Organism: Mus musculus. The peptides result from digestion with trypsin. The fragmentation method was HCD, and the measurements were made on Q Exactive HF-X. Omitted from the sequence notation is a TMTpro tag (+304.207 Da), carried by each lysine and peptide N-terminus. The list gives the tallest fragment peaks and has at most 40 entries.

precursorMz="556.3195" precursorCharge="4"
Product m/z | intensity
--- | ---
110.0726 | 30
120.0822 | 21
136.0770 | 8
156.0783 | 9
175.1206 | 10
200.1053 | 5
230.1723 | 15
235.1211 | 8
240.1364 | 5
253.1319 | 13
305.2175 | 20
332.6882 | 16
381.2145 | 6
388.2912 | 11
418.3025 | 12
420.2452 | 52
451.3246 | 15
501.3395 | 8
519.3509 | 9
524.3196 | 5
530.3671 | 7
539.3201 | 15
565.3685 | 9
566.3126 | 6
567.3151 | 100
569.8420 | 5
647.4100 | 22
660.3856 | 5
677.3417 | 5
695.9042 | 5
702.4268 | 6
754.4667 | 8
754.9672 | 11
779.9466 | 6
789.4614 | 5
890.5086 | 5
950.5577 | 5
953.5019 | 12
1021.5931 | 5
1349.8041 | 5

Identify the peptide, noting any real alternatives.
DFPPAAAQVAHQKPH
ID confidence: almost certain

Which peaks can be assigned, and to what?
567.3151	b2
420.2452	b1
110.0726	Imm-H
120.0822	Imm-F
305.2175	whole tag
539.3201	a2
253.1319	y2
156.0783	y1
235.1211	y2-H2O
530.3671	int(KP)
779.9466	y12 2+
240.1364	int(PAA)
660.3856	y9 2+
1021.5931	y6
200.1053	int(AQ)
950.5577	y5
695.9042	y10 2+

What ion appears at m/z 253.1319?
At m/z 253.1319: y2, corresponding to the last 2 residues (PH), charge 1+.

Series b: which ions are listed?
b1 and b2.